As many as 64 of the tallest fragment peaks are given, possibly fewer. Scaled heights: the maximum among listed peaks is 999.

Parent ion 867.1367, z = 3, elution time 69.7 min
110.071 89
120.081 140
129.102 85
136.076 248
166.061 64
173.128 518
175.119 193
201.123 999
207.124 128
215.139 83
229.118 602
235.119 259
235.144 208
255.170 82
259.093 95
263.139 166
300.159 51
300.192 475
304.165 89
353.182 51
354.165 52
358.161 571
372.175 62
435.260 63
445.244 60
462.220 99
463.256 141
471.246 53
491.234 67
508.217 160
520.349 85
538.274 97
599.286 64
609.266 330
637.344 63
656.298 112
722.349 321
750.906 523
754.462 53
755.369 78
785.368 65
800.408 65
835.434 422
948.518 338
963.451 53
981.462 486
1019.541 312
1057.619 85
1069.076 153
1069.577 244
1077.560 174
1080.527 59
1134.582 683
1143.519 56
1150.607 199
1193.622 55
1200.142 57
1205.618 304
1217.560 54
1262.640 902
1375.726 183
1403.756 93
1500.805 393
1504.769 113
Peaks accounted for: 462.220 -> y4; 656.298 -> y6 +GH; 755.369 -> y7 +V; 981.462 -> y9 +PE; 491.234 -> y9++; 1080.527 -> y10 +V; 1193.622 -> y11 +L; 1403.756 -> y13 +PI; 1500.805 -> y14 +P; 750.906 -> y14++; 1019.541 -> y19++; 1069.076 -> y20++ +V; 1150.607 -> y21++ +Y; 1200.142 -> y22++ +V; 201.123 -> b2 +SL; 300.192 -> b3 +V; 463.256 -> b4 +Y; 129.102 -> y1-H2O; 963.451 -> y9-H2O; 445.244 -> b4-H2O; 173.128 -> a2; 435.260 -> a4; 207.124 -> int. PH-CO; 235.119 -> int. PH; 235.144 -> int. VY-CO; 259.093 -> int. EE; 263.139 -> int. VY; 304.165 -> int. VGF; 520.349 -> int. PPILV; 110.071 -> imm(H); 120.081 -> imm(F); 136.076 -> imm(Y); 1069.577 -> y20++ iso1
Match: SLVYVGFVPHPPILVPEVGHGEEK, probability 0.99
PTMs: none
Chemical formula: C123H187N29O33
Intensity explained: 52%
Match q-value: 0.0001
Observed mass: 2598.388 Da
Further peaks fit a co-eluting peptide: VEELGAGEILLTSMDR (2+, m/z 866.94): 175.119 -> y1; 229.118 -> b2; 358.161 -> b3; 471.246 -> b4; 508.217 -> y4; 609.266 -> y5; 722.349 -> y6; 785.368 -> b8; 835.434 -> y7; 948.518 -> y8; 1077.560 -> y9; 1134.582 -> y10; 1205.618 -> y11; 1262.640 -> y12; 1375.726 -> y13; 1504.769 -> y14

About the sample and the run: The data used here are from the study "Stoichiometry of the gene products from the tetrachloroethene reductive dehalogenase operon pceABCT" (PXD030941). In terms of species, the sample is from Dehalobacter restrictus. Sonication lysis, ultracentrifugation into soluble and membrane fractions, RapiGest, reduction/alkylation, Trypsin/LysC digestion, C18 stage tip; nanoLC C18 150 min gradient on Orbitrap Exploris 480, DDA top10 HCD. Enzyme: trypsin. Measured on Orbitrap Exploris 480 (HCD).